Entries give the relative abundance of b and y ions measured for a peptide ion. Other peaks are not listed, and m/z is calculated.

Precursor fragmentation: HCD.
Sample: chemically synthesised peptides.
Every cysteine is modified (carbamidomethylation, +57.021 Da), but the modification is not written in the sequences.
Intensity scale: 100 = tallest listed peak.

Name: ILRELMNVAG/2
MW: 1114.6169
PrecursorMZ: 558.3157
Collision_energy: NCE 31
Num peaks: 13
147.0764 23 y2
227.1754 2 b2
246.1448 2 y3
378.7255 1 b6²⁺
383.2765 3 b3
435.7469 23 b7²⁺
485.2811 13 b8²⁺
512.3191 3 b4
625.4032 10 b5
756.4437 21 b6
870.4866 100 b7
889.4560 2 y8
969.5550 29 b8

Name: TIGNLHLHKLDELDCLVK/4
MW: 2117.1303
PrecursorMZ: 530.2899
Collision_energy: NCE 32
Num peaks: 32
147.1128 22 y1
215.1390 17 b2
246.1812 11 y2
359.2653 2 y3
519.2960 10 y4
540.6240 8 y13³⁺
578.3187 6 y14³⁺
587.2980 1 b15³⁺
616.3330 3 y15³⁺
616.8314 11 y10²⁺
621.8513 3 b11²⁺
634.3229 11 y5
635.3401 100 y16³⁺
636.3464 30 b6
673.0348 13 y17³⁺
685.3608 17 y11²⁺
686.3726 4 b12²⁺
741.9029 11 y12²⁺
742.9146 3 b13²⁺
747.4069 9 y6
749.4304 1 b7
810.4323 13 y13²⁺
866.9744 4 y14²⁺
876.4495 10 y7
880.4434 3 b15²⁺
886.4894 2 b8
923.9958 1 y15²⁺
952.5065 3 y16²⁺
991.4765 17 y8
1104.5605 11 y9
1232.6555 3 y10
1369.7144 1 y11

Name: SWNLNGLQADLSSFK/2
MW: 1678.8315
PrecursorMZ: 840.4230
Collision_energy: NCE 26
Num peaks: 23
147.1128 15 y1
274.1186 75 b2
294.1812 10 y2
381.2133 14 y3
388.1616 64 b3
468.2453 22 y4
501.2456 25 b4
581.3293 19 y5
590.3038 4 y11²⁺
615.2885 10 b5
672.3100 7 b6
696.3563 21 y6
703.8674 17 y13²⁺
767.3934 51 y7
785.3940 10 b7
796.9070 4 y14²⁺
895.4520 72 y8
913.4526 5 b8
1008.5360 24 y9
1065.5575 81 y10
1179.6005 100 y11
1292.6844 37 y12
1406.7274 31 y13